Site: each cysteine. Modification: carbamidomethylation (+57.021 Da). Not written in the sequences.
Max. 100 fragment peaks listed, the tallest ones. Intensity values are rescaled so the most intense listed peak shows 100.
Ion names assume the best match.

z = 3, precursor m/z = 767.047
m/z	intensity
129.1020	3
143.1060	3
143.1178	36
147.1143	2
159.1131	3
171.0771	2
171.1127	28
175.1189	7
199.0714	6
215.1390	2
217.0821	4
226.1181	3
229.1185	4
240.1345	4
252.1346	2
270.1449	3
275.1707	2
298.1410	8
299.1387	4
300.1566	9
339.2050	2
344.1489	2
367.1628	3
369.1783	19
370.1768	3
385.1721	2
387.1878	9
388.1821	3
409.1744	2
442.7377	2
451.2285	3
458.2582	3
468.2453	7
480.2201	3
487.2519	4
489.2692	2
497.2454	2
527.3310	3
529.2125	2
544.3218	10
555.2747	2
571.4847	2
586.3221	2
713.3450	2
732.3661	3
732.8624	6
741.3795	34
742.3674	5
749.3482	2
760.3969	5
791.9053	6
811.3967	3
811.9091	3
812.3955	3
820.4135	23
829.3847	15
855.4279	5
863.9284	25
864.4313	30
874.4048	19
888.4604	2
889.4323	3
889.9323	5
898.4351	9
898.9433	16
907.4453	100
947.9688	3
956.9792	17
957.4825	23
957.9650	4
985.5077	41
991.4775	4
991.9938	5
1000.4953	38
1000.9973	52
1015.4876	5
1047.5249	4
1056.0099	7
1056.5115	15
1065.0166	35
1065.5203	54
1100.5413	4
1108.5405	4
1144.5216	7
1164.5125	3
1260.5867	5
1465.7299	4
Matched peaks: 175.1189 y1, 544.3218 y5, 760.3969 y7, 888.4604 y8, 985.5077 y9, 1100.5413 y10, 741.3795 y13^2, 791.9053 y14^2, 820.4135 y15^2, 863.9284 y16^2, 907.4453 y17^2, 956.9792 y18^2, 1000.4953 y19^2, 1065.0166 y20^2, 171.1127 b2, 300.1566 b3, 387.1878 b4, 732.3661 y13-H2O^2, 732.8624 y13-NH3^2, 898.4351 y17-H2O^2, 947.9688 y18-H2O^2, 1056.0099 y20-H2O^2, 1056.5115 y20-NH3^2, 369.1783 b4-H2O, 468.2453 b5-H2O, 555.2747 b6-H2O, 143.1178 a2, 199.0714 ES-H2O internal, 217.0821 ES internal, 226.1181 PQ internal, 229.1185 VE internal, 497.2454 PQRD internal, 864.4313 y16^2 13C, 898.9433 y17-H2O^2 13C, 957.4825 y18^2 13C, 1000.9973 y19^2 13C, 1065.5203 y20^2 13C
Peptide matches:
1. AVESVSSGTPQRDPQSEGLAQR [99%]
Modifications: none; Elemental formula: C93H155N31O37; Explained intensity: 79%; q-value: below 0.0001; Protein match: rRNA metabolism protein, SBDS family protein (TGME49_202470, S8GNT1); Location: 247-268

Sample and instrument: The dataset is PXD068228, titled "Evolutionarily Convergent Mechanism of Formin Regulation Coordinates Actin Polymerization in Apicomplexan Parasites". The sample analysed here came from Toxoplasma gondii ME49. Conditions of this sample: strain: ME49; extract: in-gel tryptic digest. The protease used was trypsin. The mass spectrometer was Orbitrap Eclipse.